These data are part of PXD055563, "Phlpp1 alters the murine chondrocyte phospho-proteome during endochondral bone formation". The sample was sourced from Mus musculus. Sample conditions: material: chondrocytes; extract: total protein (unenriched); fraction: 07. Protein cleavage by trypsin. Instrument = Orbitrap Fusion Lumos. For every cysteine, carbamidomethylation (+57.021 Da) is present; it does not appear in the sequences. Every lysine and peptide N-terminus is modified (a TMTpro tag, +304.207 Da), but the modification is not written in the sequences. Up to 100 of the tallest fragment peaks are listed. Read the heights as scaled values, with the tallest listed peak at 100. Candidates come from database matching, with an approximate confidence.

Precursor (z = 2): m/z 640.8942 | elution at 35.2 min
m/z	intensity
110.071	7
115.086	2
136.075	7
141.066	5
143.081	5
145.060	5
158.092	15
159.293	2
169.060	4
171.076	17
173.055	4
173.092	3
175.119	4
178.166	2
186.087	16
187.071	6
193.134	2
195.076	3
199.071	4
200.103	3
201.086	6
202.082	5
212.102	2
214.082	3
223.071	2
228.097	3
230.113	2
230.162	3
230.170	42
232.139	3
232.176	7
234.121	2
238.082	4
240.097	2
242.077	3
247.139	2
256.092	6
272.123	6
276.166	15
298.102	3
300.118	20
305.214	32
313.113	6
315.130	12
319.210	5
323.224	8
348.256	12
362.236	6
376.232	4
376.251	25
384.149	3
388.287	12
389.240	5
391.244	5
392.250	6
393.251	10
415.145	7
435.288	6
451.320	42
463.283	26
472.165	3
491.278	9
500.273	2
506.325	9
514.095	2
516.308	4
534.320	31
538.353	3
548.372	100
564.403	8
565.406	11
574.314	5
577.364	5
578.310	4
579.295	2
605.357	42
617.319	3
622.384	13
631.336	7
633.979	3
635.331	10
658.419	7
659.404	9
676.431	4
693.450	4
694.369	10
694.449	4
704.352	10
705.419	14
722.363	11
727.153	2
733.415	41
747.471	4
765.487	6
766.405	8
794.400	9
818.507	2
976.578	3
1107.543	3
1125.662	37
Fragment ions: 451.320: y1, 548.372: y2, 676.431: y3, 747.471: y4, 818.507: y5, 376.251: b1, 463.283: b2, 534.320: b3, 605.357: b4, 733.415: b5, 658.419: y3-H2O, 659.404: y3-NH3, 516.308: b3-H2O, 348.256: a1, 435.288: a2, 506.325: a3, 577.364: a4, 705.419: a5, 212.102: internal-SAA-H2O, 230.113: internal-SAA, 305.214: whole tag
Potential peptides:
* ASAAQPK, probability 0.99
Calculated mass: 1279.7745 Da | Matched intensity: 44% | Precursor neutral mass: 1279.774 Da | Order not shown by the fragments: none